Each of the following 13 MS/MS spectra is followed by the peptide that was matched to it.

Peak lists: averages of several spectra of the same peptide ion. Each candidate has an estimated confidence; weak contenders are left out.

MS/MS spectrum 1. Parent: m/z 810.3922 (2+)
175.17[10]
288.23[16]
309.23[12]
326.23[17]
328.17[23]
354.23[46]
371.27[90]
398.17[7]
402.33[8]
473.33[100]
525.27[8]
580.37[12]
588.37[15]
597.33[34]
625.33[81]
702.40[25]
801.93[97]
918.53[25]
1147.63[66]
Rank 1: AKGNPESSFNDANLR (0.99)
Peak annotations: {"y4": 473.33, "b4": 371.27, "y11++": 625.33, "b11": 1147.63, "b4-NH3": 354.23, "b6": 597.33, "y6": 702.40, "b9 or y8-H2O": 918.53, "y2": 288.23, "y5": 588.37, "b6-NH3": 580.37, "y1": 175.17, "y3": 402.33}

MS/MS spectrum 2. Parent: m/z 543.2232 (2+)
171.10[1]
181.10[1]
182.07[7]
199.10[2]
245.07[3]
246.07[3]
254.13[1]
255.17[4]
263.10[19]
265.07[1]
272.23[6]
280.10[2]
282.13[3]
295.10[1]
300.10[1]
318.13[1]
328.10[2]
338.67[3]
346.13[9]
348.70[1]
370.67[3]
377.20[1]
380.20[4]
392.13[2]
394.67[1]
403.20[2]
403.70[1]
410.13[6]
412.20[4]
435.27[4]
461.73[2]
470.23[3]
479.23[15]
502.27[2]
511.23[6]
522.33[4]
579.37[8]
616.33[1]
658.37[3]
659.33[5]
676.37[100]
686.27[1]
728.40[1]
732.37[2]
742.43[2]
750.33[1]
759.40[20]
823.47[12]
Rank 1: DM(+15.99)M(+15.99)PGSYPR (0.99)
Peak annotations: {"y6": 676.37, "b2": 263.10, "a4": 479.23, "y7": 823.47, "y5": 579.37, "y2": 272.23, "b3": 410.13, "y6-NH3": 659.33, "y4": 522.33, "y2-NH3": 255.17, "y7++": 412.20, "y3": 435.27, "b2-NH3": 246.07, "b2-H2O": 245.07, "y6-H2O": 658.37, "y6++": 338.67, "b3-H2O": 392.13}

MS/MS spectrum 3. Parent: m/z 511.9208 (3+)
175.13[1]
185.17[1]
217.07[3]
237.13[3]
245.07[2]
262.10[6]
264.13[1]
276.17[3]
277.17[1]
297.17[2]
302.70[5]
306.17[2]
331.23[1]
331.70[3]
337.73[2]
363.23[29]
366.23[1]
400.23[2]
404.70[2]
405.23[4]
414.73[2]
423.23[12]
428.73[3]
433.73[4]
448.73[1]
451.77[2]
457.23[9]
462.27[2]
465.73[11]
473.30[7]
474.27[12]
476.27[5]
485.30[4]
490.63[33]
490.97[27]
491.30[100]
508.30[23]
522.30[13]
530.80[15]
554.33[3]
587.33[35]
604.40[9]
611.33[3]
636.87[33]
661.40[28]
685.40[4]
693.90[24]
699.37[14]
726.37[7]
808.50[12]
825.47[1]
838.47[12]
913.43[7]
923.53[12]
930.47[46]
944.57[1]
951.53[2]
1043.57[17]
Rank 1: M(+15.99)NVLHDFGIQSTR (0.99)
Peak annotations: {"y4": 491.30, "b8": 930.47, "y10++": 587.33, "y11++": 636.87, "y3": 363.23, "y6": 661.40, "y12++": 693.90, "b9": 1043.57, "y9++": 530.80, "b4": 474.27, "y8": 923.53, "y7": 808.50, "b8++": 465.73, "y5": 604.40, "b6": 726.37, "y4-H2O": 473.30, "b8-NH3": 913.43, "b2": 262.10, "y5++": 302.70, "b5": 611.33, "y2": 276.17, "b5++": 306.17, "y7++": 404.70, "y1": 175.13}

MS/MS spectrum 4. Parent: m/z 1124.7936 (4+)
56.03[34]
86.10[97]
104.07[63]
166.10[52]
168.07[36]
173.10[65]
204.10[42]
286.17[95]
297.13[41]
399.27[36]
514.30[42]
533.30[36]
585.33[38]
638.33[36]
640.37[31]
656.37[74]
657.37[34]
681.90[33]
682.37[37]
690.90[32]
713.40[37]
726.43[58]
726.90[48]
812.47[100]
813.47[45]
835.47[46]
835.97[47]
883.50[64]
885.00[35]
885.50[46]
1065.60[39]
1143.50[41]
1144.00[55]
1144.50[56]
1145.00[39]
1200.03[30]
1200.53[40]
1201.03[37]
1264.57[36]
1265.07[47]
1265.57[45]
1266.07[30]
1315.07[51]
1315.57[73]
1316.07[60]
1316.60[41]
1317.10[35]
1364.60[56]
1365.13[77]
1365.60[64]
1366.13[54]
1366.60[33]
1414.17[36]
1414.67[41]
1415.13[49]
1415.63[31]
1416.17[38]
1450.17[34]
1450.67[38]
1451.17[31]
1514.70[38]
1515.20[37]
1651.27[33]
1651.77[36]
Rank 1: TALLDAAGVASLLTTAEAVVTEIPKEEKDPGMGAMGGMGGGMGGGMF (0.90)
Peak annotations: {"b9": 812.47, "imm(L/I)": 86.10, "b3": 286.17, "b7 or y7": 656.37, "b2": 173.10, "b10": 883.50, "imm(M)": 104.07, "y28++": 1364.60, "y1": 166.10, "y27++": 1315.07, "b9 13C": 813.47, "b5": 514.30, "y24++": 1143.50, "y2": 297.13, "b12-H2O": 1065.60, "b6": 585.33, "b8 or y8": 713.40, "b4": 399.27, "y29++": 1414.17, "y26++": 1264.57, "b7-H2O or y7-H2O": 638.33, "y25++": 1200.03}

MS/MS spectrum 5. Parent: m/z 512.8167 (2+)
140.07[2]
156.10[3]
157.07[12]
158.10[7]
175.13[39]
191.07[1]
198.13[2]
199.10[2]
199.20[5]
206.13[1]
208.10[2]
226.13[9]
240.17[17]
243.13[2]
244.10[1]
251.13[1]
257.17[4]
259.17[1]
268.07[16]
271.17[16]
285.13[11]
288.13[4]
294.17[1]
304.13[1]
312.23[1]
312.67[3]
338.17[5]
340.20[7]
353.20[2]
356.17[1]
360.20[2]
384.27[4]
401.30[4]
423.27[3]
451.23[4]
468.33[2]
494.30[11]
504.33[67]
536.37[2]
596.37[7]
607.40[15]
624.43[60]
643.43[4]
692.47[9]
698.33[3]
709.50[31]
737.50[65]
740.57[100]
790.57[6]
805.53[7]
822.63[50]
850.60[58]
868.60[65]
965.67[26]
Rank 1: RQPELILR (0.99)
Peak annotations: {"y6": 740.57, "b6": 737.50, "y7": 868.60, "b5": 624.43, "b7": 850.60, "y1": 175.13, "b2-NH3": 268.07, "y2-NH3": 271.17, "b5-NH3": 607.40, "y1-H2O": 157.07, "b4-NH3": 494.30, "b2": 285.13, "a5": 596.37, "y2": 288.13, "a2": 257.17, "y3-NH3": 384.27, "y5": 643.43, "y3": 401.30}

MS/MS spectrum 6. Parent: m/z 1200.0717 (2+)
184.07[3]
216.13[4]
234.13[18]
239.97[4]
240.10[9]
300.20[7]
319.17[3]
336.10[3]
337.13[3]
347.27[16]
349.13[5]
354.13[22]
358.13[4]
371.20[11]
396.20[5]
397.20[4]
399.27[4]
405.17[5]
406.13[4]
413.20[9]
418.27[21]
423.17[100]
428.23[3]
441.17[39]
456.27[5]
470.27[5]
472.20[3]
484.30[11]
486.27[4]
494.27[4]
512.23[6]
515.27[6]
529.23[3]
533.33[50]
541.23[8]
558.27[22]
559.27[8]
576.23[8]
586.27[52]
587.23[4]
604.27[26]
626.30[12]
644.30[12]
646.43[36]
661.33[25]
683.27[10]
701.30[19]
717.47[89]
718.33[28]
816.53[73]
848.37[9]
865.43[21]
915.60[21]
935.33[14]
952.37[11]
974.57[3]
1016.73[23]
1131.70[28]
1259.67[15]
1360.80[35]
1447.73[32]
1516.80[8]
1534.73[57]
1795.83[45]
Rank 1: Q(-17.03)QNSYGGFSSTQDTVVALDALSK (0.99)
Peak annotations: {"b4-H2O": 423.17, "y7": 717.47, "y8": 816.53, "y15": 1534.73, "b5-H2O": 586.27, "y5": 533.33, "y18": 1795.83, "b4": 441.17, "y6": 646.43, "y13": 1360.80, "y14": 1447.73, "y11": 1131.70, "b7": 718.33, "b5": 604.27, "b6": 661.33, "y10": 1016.73, "b3": 354.13, "y4": 418.27, "y9": 915.60, "b8": 865.43, "b7-NH3": 701.30, "y2": 234.13, "y3": 347.27, "y12": 1259.67, "b9-NH3": 935.33, "b6-NH3": 644.30, "b9": 952.37, "a4": 413.20, "b8-NH3": 848.37, "b2": 240.10, "y15-H2O": 1516.80, "a5": 576.23, "y5-H2O": 515.27, "y2-H2O": 216.13, "b3-NH3": 337.13, "b3-H2O": 336.10}

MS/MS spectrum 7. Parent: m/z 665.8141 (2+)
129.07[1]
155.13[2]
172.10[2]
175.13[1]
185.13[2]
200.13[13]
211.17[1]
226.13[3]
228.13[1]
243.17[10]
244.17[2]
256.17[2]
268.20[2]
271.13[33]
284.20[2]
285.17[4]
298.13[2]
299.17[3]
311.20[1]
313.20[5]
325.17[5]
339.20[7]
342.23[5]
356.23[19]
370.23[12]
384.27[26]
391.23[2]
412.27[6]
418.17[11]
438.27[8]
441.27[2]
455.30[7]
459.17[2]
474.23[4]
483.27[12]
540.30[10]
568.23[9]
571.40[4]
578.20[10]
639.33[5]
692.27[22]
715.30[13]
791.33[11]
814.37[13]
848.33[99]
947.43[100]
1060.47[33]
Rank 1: AGAAIVGVNC(+57.02)HFD (0.99)
Peak annotations: {"y8": 947.43, "y7": 848.33, "y9": 1060.47, "b4": 271.13, "b5": 384.27, "y5": 692.27, "a5": 356.23, "b3": 200.13, "b6": 483.27, "y6": 791.33, "y3": 418.17, "a4": 243.17, "b7": 540.30, "y4": 578.20, "a6": 455.30, "b8": 639.33, "y8++": 474.23, "a3": 172.10, "b2": 129.07}

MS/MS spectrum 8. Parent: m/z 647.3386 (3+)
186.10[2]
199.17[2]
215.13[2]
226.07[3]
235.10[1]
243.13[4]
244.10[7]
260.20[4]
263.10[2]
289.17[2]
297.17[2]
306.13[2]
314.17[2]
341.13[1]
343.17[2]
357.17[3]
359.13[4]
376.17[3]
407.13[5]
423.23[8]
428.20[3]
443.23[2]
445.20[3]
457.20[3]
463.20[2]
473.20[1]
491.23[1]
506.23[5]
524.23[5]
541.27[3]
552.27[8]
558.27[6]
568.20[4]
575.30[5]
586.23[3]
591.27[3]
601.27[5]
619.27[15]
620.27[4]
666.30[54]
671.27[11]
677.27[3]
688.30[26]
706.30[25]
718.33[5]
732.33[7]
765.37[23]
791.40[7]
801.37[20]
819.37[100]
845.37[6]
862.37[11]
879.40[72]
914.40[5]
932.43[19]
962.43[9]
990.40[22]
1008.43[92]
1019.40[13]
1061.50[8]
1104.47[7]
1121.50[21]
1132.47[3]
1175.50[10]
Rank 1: DKDFLSLIENVNEYIK (0.99)
Peak annotations: {"b7": 819.37, "y8": 1008.43, "y7": 879.40, "y5": 666.30, "b6-H2O": 688.30, "b6": 706.30, "y6": 765.37, "y8-H2O": 990.40, "y9": 1121.50, "b7-H2O": 801.37, "b8": 932.43, "b5": 619.27, "y7-NH3": 862.37, "b10": 1175.50, "y3": 423.23, "y4": 552.27, "b9": 1061.50, "y9-NH3": 1104.47, "b2": 244.10, "b4": 506.23, "y12++": 718.33, "b5-H2O": 601.27, "b5 13C": 620.27, "y2": 260.20, "b3": 359.13, "y2-NH3": 243.13, "b2-H2O": 226.07, "a5": 591.27}

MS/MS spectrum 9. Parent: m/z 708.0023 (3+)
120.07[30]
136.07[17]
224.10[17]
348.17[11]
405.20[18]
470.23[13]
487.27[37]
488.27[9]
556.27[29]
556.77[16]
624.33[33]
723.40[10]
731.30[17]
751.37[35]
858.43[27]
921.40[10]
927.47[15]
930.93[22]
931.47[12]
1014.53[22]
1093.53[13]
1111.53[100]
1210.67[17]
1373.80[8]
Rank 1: GGFGGGGMGAYVPSGFVHPQSR (0.90)
Peak annotations: {"y10": 1111.53, "y4": 487.27, "y14++": 751.37, "y5": 624.33, "imm(F)": 120.07, "y10++": 556.27, "y19++ or b20++": 930.93, "y9": 1014.53, "a6": 405.20, "b10-H2O": 731.30, "y11": 1210.67, "imm(Y)": 136.07, "y8": 927.47, "y4-NH3": 470.23, "y10-H2O": 1093.53, "a5": 348.17, "y6": 723.40, "y4 13C": 488.27, "y12": 1373.80}

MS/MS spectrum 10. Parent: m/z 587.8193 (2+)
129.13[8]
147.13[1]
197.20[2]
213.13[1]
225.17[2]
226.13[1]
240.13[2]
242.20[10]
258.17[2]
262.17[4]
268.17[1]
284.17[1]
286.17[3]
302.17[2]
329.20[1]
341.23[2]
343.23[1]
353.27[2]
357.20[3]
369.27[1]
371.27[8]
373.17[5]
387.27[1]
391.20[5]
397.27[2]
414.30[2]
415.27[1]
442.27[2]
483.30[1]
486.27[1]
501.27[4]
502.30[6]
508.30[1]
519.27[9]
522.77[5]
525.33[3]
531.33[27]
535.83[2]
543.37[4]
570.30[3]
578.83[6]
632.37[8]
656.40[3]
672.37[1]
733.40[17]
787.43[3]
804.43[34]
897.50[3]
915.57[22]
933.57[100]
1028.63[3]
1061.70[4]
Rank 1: LKEATIQEDK (0.99)
Peak annotations: {"y8": 933.57, "y7": 804.43, "y9++": 531.33, "y8-H2O": 915.57, "y6": 733.40, "b2": 242.20, "y4": 519.27, "b3": 371.27, "y1-H2O": 129.13, "y5": 632.37, "y4-NH3": 502.30, "precursor-H2O++": 578.83, "y3-H2O": 373.17, "y3": 391.20, "y2": 262.17, "y9": 1061.70, "b5": 543.37, "y4-H2O": 501.27, "b5-H2O": 525.33, "b9": 1028.63, "y7-NH3": 787.43, "b6": 656.40, "b4": 442.27, "y1": 147.13}

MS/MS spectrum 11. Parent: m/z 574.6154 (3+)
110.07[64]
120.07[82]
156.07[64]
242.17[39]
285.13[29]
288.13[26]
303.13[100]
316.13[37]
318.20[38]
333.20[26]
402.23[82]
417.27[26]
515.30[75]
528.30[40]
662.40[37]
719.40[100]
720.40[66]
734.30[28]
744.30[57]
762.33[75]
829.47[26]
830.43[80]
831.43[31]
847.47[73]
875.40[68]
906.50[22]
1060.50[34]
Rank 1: LSDQC(+57.02)TGLQGFLVFH (0.99)
Peak annotations: {"y6": 719.40, "y2": 303.13, "y3": 402.23, "imm(F)": 120.07, "y4": 515.30, "b7": 762.33, "y7": 847.47, "b8": 875.40, "y1": 156.07, "imm(H)": 110.07, "y5": 662.40, "b3": 316.13, "b10": 1060.50, "y2-H2O": 285.13, "a7": 734.30, "a3": 288.13}

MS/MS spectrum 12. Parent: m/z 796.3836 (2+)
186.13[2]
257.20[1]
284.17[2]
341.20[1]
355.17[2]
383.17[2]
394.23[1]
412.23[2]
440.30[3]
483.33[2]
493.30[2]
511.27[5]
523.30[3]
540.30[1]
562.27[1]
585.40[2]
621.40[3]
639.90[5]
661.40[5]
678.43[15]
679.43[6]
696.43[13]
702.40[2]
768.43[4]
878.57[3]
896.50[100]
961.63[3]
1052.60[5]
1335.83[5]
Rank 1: GQAGPEGVPPAPEEEK (0.90)
Peak annotations: {"y8": 896.50, "b8-H2O": 678.43, "b8": 696.43, "y10": 1052.60, "y13": 1335.83, "y12++": 639.90, "b6-NH3": 523.30, "y8-H2O": 878.57, "b11": 961.63, "y6": 702.40, "a5": 383.17, "b2": 186.13, "b5-NH3": 394.23, "b6": 540.30, "b3": 257.20}

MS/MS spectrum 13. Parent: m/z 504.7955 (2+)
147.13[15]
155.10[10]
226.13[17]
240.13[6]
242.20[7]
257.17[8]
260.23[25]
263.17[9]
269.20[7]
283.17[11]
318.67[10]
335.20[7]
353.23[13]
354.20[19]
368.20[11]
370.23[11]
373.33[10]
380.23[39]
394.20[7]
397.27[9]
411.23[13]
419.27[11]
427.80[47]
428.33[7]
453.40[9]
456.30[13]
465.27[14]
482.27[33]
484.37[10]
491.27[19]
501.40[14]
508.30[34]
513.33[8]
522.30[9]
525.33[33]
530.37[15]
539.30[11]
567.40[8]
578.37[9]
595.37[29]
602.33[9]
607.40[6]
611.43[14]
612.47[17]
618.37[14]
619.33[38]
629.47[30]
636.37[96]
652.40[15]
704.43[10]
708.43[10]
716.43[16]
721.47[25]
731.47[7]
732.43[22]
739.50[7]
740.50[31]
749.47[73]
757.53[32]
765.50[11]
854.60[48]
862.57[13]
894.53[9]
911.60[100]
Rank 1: PGPQQQIIK (0.99)
Peak annotations: {"y8": 911.60, "b6": 636.37, "b7": 749.47, "y7": 854.60, "y7++": 427.80, "b4": 380.23, "b6-NH3": 619.33, "b5": 508.30, "y6": 757.53, "y6-NH3": 740.50, "y5": 629.47, "y2": 260.23, "a7": 721.47, "b7-NH3": 732.43, "b5-NH3": 491.27, "y5-NH3": 612.47, "y1": 147.13, "b6-H2O": 618.37, "y4": 501.40, "y8++": 456.30, "b8": 862.57, "y4-NH3": 484.37, "b2": 155.10, "y3": 373.33, "y8-NH3": 894.53, "b7-H2O": 731.47, "y6-H2O": 739.50, "y2-H2O": 242.20}

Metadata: The sample comes from Rattus norvegicus. Fragment ions were generated by CID. Low-resolution MS/MS; allow 0.5 m/z on fragment masses.